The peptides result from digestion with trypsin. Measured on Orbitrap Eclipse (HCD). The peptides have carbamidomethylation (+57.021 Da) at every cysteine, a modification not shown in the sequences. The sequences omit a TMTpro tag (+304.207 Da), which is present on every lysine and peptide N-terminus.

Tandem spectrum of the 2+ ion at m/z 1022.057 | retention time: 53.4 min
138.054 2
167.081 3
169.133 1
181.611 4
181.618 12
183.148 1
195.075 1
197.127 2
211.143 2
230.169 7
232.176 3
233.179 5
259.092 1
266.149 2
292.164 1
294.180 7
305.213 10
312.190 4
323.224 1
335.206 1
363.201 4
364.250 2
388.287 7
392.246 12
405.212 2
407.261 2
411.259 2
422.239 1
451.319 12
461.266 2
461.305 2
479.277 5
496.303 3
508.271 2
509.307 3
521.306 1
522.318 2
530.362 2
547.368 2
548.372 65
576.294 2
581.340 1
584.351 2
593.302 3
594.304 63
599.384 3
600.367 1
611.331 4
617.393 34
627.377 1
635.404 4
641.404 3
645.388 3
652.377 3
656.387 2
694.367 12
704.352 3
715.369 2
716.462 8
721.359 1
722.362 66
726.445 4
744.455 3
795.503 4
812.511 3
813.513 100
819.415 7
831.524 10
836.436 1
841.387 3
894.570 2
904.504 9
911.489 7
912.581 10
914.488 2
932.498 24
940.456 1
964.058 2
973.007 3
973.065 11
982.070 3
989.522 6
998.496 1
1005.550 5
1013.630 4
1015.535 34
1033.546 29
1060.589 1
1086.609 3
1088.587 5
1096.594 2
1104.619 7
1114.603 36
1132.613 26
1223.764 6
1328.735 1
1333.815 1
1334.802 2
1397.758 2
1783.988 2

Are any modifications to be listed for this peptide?
Yes: phosphorylation on S11.

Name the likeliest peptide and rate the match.
SSDQPLTVPVS(+79.97)PK
Est. probability: 99%
Close rivals: -

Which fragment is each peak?
ion	m/z
VP-CO internal	169.133
PL-CO internal	183.148
VP internal	197.127
PL internal	211.143
PLT-H2O internal	294.180
intact tag	305.213
PLT internal	312.190
a1+	364.250
b1+	392.246
PLTV internal	411.259
y1+	451.319
b2-H2O+	461.266
b2+	479.277
y2-H2O+	530.362
y2+	548.372
b3-H2O+	576.294
b3+	594.304
y3-H3PO4+	617.393
a4+	694.367
b4-H2O+	704.352
y3+	715.369
y4-H3PO4+	716.462
b4+	722.362
y5-H3PO4+	813.513
b5+	819.415
a6+	904.504
y5+	911.489
y6-H3PO4+	912.581
b6-H2O+	914.488
b6+	932.498
p-H3PO4++	973.065
a7+	1005.550
y7-H3PO4+	1013.630
b7-H2O+	1015.535
b7+	1033.546
a8+	1104.619
b8-H2O+	1114.603
b8+	1132.613
y9-H3PO4+	1223.764
b10+	1328.735
b11-H3PO4+	1397.758

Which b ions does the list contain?
b1, b2, b3, b4, b5, b6, b7, b8 and b10.

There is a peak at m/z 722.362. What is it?
The peak at m/z 722.362 comes from b4+, that is, the first 4 residues (SSDQ), charge 1+.